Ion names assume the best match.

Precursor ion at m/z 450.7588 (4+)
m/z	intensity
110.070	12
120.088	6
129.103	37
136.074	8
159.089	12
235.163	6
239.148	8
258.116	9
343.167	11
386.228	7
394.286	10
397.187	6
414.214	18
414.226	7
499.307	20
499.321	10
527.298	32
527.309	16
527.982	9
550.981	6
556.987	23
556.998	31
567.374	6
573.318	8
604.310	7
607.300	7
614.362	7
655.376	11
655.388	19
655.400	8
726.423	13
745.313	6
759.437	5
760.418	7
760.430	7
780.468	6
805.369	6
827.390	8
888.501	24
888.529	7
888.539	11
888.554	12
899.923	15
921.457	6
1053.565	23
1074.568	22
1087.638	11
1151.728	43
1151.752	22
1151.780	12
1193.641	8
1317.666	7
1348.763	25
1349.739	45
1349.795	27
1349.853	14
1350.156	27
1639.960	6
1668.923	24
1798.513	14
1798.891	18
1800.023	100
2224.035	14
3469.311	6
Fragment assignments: 888.529 = y8; 573.318 = y10^2+ +AW; 343.167 = b3 +GER; 414.214 = b4 +A; 527.298 = b5 +L; 655.388 = b6 +K; 726.423 = b7 +A; 129.103 = y1-H2O; 614.362 = y5-NH3; 397.187 = b4-NH3; 1800.023 = precursor; 159.089 = W immonium
Ranked matches:
* GERALKAWSVARLSQK: 90%
PTMs: none
Theoretical neutral mass: 1799.0166 Da
Mass error: -5.8 ppm
Matched intensity: 28%
Bond coverage: 6 of 15
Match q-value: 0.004
Source protein: Albumin (ALB, P02769)

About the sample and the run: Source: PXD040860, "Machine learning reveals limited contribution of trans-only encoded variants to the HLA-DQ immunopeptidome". Species: Homo sapiens. Sample conditions: run type: fraction series; strain: IHW09004; material: HLA-homozygous B lymphoblastoid cells; medium: RPMI with 15% fetal bovine serum and sodium pyruvate; extract: HLA-DQ-bound peptides (SPVL3 antibody affinity eluate); fraction: RP-HPLC fraction 20. Sample preparation did not include digestion with a protease. Data acquired on TripleTOF 5600.